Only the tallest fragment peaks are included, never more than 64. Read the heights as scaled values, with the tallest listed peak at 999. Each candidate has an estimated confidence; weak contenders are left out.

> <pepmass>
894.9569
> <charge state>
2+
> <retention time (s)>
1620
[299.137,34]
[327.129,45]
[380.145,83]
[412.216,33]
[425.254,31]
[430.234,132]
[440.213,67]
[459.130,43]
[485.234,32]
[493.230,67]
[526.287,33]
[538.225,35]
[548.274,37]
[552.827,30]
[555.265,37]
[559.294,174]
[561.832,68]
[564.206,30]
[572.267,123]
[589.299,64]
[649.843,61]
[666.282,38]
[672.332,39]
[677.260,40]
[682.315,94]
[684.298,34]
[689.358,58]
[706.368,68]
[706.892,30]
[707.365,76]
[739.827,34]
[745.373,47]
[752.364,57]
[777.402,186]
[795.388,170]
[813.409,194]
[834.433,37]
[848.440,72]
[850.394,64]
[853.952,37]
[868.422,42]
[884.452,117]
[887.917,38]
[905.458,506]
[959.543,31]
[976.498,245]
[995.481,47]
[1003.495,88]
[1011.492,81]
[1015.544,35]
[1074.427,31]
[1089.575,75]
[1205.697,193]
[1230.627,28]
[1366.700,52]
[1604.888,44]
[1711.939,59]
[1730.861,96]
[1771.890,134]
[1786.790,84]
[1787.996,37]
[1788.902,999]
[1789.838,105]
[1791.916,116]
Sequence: ENTLNQLAGAAFGAAGQR
Probability: 90%
Calculated monoisotopic mass: 1787.8915 Da | Share of listed intensity explained: 54% | Backbone bonds with an ion: 8 of 17 | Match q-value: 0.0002 | Measured neutral mass: 1787.899 Da | Order taken from the database: E1-N5, G13-R18
Assigned peaks: 327.129 is b3-18 | 440.213 is b4-18 | 559.294 is y6 | 572.267 is b5 | 682.315 is b6-18 | 706.368 is y7 | 777.402 is y8 | 795.388 is b7-18 | 813.409 is b7 | 848.440 is y9 | 884.452 is b8 | 905.458 is y10 | 976.498 is y11 | 995.481 is b10-17 | 1089.575 is y12 | 1230.627 is b12 | 1788.902 is precursor

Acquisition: Enzyme: trypsin. The mass spectrometer was timsTOF Pro.